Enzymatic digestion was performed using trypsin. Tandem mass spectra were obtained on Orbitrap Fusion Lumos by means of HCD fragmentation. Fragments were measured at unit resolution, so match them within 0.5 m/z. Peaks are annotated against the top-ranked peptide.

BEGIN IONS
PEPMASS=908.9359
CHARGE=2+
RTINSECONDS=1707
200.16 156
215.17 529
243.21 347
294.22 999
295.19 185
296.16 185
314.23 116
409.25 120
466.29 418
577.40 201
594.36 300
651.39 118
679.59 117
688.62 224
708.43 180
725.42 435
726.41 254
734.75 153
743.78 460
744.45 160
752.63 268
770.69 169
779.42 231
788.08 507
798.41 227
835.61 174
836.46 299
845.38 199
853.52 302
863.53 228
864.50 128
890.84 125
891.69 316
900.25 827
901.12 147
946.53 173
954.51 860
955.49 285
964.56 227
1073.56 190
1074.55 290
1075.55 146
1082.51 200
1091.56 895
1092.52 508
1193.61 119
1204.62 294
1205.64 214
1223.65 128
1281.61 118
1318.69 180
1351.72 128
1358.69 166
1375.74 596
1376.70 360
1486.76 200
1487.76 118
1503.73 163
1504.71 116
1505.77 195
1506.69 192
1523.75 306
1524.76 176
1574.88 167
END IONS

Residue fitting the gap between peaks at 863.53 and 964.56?
Observed difference: 101.03. Matching residue: threonine (T). Residue mass: 101.05.

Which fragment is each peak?
294.22 is y2, 409.25 is y3, 466.29 is y4, 594.36 is y5, 725.42 is y6, 853.52 is y7, 954.51 is y8, 1091.56 is y9, 1204.62 is y10, 1318.69 is y11, 1375.74 is y12, 688.62 is y12^2, 1503.73 is y13, 752.63 is y13^2, 1574.88 is y14, 788.08 is y14^2, 243.21 is b2, 314.23 is b3, 726.41 is b7, 863.53 is b8, 964.56 is b9, 1223.65 is b11, 1351.72 is b12, 1523.75 is b14, 577.40 is y5-NH3, 836.46 is y7-NH3, 1073.56 is y9-H2O, 1358.69 is y12-NH3, 1486.76 is y13-NH3, 296.16 is b3-H2O, 708.43 is b7-H2O, 946.53 is b9-H2O, 1505.77 is b14-H2O, 215.17 is a2, 1074.55 is y9-NH3 or b10-H2O, 900.25 is prec-H2O^2, 864.50 is b8 isotope, 955.49 is y8 isotope, 1376.70 is y12 isotope, 1487.76 is y13-NH3 isotope, 1504.71 is y13 isotope, 1524.76 is b14 isotope

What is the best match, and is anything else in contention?
ELAQGNLHTQMQGDFK (confidence 99%)

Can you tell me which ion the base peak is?
Peak m/z 294.22 -> y2: the last 2 residues (FK), charge 1+.

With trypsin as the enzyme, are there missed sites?
No site was missed.